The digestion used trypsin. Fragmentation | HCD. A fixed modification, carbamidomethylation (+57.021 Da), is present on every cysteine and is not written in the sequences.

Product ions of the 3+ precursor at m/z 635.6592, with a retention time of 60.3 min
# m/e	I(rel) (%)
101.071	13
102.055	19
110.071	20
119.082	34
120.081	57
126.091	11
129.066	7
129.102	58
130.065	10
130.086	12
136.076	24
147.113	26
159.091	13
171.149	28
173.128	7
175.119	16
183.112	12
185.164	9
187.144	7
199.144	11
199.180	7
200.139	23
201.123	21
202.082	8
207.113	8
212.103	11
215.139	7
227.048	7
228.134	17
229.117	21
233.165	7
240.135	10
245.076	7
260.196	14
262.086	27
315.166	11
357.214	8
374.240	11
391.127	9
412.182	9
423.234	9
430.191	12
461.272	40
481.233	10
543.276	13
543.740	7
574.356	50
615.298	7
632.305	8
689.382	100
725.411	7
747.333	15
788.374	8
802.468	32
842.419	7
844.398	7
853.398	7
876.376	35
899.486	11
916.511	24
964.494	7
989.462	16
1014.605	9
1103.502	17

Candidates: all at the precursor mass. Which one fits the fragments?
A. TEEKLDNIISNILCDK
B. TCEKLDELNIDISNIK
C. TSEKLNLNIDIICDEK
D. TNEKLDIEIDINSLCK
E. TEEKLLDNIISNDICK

The answer is B. Ion matches (b and y): 1 for A, 15 for B, 1 for C, 1 for D and 1 for E.

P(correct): 0.99
Fragment assignments: Imm-E = 102.055; y1-H2O = 129.102; y1-NH3 = 130.086; y1 = 147.113; int. IS-CO = 173.128; int. IS-H2O = 183.112; int. LN-CO = 200.139; int. IS = 201.123; int. SN = 202.082; int. LN = 228.134; int. LD = 229.117; int. DE = 245.076; y2 = 260.196; b2 = 262.086; int. ISN = 315.166; y3-NH3 = 357.214; y3 = 374.240; b3 = 391.127; int. DISN = 430.191; y4 = 461.272; b9-NH3++ = 543.740; y5 = 574.356; b5 = 632.305; y6 = 689.382; b6 = 747.333; y7 = 802.468; b7 = 876.376; y8-NH3 = 899.486; y8 = 916.511; b8 = 989.462; b9 = 1103.502